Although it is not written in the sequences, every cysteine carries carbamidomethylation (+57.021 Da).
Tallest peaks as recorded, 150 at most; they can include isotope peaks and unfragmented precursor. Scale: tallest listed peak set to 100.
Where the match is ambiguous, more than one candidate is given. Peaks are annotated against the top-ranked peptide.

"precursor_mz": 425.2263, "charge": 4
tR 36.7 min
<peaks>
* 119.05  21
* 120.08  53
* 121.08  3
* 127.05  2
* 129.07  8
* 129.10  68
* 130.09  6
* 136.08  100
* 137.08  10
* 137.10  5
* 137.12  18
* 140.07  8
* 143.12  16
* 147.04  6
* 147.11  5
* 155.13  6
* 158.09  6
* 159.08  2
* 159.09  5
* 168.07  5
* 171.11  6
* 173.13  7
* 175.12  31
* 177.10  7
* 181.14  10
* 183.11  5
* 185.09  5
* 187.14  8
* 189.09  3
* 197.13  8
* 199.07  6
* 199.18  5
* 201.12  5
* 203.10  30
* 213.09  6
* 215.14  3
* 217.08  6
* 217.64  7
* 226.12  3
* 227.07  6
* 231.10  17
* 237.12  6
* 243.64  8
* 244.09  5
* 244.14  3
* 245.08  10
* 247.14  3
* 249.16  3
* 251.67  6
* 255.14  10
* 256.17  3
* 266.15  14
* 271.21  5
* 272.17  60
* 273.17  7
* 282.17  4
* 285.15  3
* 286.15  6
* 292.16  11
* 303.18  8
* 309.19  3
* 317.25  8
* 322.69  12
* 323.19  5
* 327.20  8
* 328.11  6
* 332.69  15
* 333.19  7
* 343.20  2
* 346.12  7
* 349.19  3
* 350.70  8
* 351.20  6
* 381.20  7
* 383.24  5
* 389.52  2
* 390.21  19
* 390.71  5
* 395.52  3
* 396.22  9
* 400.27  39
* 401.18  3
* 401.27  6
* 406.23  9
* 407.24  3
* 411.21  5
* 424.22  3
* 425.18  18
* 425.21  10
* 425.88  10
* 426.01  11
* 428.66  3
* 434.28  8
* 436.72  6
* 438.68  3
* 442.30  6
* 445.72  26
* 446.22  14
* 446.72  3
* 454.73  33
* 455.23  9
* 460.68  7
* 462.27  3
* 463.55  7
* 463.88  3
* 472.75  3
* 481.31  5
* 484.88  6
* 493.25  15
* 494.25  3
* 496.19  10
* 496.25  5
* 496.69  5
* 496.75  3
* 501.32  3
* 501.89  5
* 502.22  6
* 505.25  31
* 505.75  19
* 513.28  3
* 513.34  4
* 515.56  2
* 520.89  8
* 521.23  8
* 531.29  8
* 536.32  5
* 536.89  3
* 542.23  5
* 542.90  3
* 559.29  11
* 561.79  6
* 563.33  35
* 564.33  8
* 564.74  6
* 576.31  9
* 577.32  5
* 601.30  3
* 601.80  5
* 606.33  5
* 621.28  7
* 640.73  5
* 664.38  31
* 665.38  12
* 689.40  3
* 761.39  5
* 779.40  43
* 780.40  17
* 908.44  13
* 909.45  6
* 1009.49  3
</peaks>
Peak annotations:
| m/z | ion |
|---|---|
| 175.12 | y1+ +R |
| 272.17 | y2+ +P |
| 400.27 | y3+ +K |
| 563.33 | y4+ +Y |
| 282.17 | y4++ |
| 664.38 | y5+ +T |
| 332.69 | y5++ |
| 779.40 | y6+ +D |
| 390.21 | y6++ |
| 908.44 | y7+ +E |
| 454.73 | y7++ |
| 1009.49 | y8+ +T |
| 505.25 | y8++ |
| 561.79 | y9++ +L |
| 292.16 | b2+ +YK |
| 349.19 | b3+ +G |
| 462.27 | b4+ +L |
| 576.31 | b5+ +N |
| 689.40 | b6+ +L |
| 158.09 | y1-NH3+ |
| 255.14 | y2-NH3+ |
| 383.24 | y3-NH3+ |
| 761.39 | y6-H2O+ |
| 381.20 | y6-H2O++ |
| 445.72 | y7-H2O++ |
| 496.25 | y8-H2O++ |
| 559.29 | b5-NH3+ |
| 434.28 | a4+ |
| 143.12 | internal GL-CO |
| 171.11 | internal GL |
| 187.14 | internal LT-CO |
| 189.09 | internal DT-CO |
| 197.13 | internal LT-H2O |
| 199.07 | internal DT-H2O |
| 203.10 | internal TE-CO |
| 213.09 | internal TE-H2O |
| 215.14 | internal LT |
| 217.08 | internal DT |
| 227.07 | internal ED-H2O |
| 231.10 | internal TE |
| 245.08 | internal ED |
| 285.15 | internal GLN |
| 328.11 | internal TED-H2O |
| 346.12 | internal TED |
| 136.08 | immonium Y |
| 137.08 | immonium Y 13C |
| 273.17 | y2+ 13C |
| 333.19 | y5++ 13C |
| 390.71 | y6++ 13C |
| 401.27 | y3+ 13C |
| 446.22 | y7-H2O++ 13C |
| 446.72 | y7-H2O++ 13C2 |
| 455.23 | y7++ 13C |
| 496.75 | y8-H2O++ 13C |
| 505.75 | y8++ 13C |
| 564.33 | y4+ 13C |
| 577.32 | b5+ 13C |
| 665.38 | y5+ 13C |
| 780.40 | y6+ 13C |
| 909.45 | y7+ 13C |
Suggested sequence: YKGLNLTEDTYKPR
Confidence in the match: 99%
PTMs: none; Elemental formula: C76H120N20O24; Explained intensity: 56%; Bonds covered: 12 of 13; Protein: Galectin-3-binding protein (LGALS3BP, Q08380); Protein positions: 394-407; Organism: Homo sapiens; Order taken from the database: Y1-K2

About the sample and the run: organism=Homo sapiens. Digestion enzyme: trypsin. Spectra were acquired by HCD fragmentation.